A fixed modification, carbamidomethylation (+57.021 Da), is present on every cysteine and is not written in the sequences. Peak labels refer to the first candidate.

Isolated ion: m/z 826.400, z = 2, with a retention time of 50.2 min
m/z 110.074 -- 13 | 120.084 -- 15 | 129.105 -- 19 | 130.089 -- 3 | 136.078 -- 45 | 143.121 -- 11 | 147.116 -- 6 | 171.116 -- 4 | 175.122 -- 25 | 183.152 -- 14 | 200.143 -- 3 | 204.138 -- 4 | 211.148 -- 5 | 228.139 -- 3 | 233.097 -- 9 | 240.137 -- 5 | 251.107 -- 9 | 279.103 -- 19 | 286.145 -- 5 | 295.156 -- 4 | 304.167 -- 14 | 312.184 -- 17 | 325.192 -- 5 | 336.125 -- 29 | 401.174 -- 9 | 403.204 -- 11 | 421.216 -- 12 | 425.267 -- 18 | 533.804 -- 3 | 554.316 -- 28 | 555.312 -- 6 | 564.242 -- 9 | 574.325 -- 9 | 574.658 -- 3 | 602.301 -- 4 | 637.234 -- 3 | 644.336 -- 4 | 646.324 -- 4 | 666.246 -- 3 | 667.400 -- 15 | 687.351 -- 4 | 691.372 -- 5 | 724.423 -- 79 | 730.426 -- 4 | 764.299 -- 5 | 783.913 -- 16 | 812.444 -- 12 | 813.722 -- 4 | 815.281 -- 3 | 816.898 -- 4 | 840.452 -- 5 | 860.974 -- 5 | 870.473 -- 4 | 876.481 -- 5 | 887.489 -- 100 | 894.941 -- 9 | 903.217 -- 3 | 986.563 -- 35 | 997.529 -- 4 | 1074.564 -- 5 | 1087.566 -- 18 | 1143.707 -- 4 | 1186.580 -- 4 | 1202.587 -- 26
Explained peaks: 110.074 -> H immonium; 136.078 -> Y immonium; 143.121 -> internal-GL-CO; 171.116 -> internal-GL; 175.122 -> y1; 251.107 -> a2; 279.103 -> b2; 295.156 -> y2-NH3; 312.184 -> y2; 336.125 -> b3; 425.267 -> y3; 554.316 -> y4; 667.400 -> y5; 724.423 -> y6; 887.489 -> y7; 986.563 -> y8
Peptide matches:
  YDGKDSVYGLELHR, probability 90%
Modifications: none
Matched intensity: 57%
Species: Homo sapiens
Observed mass: 1650.785 Da
Order not fixed by the main ion series: Y1-D2, K4-S6

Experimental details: Sampled organism(s): Homo sapiens. Protease for the digest: trypsin. Precursor fragmentation: HCD.